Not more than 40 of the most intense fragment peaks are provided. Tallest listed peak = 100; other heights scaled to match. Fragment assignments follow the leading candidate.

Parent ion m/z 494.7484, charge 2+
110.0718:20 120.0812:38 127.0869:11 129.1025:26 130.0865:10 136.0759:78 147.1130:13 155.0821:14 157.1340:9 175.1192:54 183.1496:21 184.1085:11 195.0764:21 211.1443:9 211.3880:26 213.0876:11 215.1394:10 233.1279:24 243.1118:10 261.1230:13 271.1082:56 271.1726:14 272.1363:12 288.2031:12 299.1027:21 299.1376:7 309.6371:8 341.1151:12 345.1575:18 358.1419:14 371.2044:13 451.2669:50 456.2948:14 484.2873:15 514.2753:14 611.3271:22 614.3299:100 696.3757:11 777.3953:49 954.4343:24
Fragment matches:
175.1192  y1 +R
288.2031  y2 +L
451.2669  y3 +Y
614.3299  y4 +Y
777.3953  y5 +Y
195.0764  b2-NH3
358.1419  b3-NH3
184.1085  a2
233.1279  int. PY-CO
261.1230  int. PY
136.0759  imm. Y
Interpretation: NPYYYLR [high]
PTMs: none
Mass error: +0.8 ppm
Explained intensity: 47%
Bond coverage: 5 of 6
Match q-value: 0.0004
Measured neutral mass: 987.482 Da
Order not shown by the fragments: N1-P2

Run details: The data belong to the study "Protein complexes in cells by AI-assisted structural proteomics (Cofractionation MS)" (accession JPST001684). The material is from Bacillus subtilis subsp. subtilis str. 168. Conditions of this sample: strain: 168. Digestion of the proteins employed trypsin. The mass spectrometer used for acquisition was Q Exactive.